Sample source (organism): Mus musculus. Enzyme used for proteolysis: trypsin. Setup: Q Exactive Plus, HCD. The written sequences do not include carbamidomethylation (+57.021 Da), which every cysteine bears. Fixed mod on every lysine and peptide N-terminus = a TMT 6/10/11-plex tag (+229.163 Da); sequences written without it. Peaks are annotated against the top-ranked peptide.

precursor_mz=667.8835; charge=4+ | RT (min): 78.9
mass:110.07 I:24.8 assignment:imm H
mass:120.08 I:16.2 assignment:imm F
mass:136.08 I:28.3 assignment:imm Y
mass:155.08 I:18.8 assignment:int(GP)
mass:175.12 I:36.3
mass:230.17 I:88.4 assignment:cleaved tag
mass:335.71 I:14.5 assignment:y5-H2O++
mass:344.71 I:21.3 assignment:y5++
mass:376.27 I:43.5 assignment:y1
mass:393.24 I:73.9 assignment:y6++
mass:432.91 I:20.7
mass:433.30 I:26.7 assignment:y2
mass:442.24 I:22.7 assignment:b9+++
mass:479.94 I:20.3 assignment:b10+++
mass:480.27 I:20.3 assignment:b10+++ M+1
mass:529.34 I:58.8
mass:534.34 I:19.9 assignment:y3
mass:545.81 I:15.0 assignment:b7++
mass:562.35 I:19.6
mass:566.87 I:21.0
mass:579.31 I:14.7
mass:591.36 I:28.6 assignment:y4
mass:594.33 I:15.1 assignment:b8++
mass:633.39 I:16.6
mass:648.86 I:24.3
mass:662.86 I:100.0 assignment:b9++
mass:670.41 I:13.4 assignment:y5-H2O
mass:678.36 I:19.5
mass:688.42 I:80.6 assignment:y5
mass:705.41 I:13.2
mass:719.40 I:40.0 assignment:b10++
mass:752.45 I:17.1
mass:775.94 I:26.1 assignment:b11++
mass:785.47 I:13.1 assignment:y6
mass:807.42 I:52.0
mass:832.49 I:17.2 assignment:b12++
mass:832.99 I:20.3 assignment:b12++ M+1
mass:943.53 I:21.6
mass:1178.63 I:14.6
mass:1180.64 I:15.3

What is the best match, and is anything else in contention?
- FISEDRLPHLLLYGPPGTGK 99%

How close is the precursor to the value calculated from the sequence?
Expected m/z 667.8861; deviation -3.9 ppm.

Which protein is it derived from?
Replication factor C subunit 5 (Rfc5, Q9D0F6), residues 46 to 65.

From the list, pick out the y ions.
y1, y2, y3, y4, y5 and y6.

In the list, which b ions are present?
b7, b8, b9, b10, b11 and b12.